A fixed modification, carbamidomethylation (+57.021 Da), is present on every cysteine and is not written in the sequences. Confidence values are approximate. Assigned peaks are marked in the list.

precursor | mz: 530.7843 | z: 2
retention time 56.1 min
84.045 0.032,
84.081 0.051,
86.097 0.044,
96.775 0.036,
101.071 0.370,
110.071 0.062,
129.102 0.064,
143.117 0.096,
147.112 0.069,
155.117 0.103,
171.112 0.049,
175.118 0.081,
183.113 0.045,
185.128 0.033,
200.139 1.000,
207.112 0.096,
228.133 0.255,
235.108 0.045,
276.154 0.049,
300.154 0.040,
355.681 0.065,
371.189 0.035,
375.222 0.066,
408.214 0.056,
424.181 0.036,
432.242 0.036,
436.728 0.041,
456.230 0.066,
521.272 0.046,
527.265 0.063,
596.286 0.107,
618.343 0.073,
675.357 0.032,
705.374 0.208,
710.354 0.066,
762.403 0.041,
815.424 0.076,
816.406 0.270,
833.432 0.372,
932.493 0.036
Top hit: no reliable match
Measured neutral mass: 1059.554 Da

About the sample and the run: Conditions of this sample: organism: Synechococcus; treatment: cyanophage infection. Proteins were cut into peptides with trypsin. Fragmentation: HCD; instrument: Q Exactive.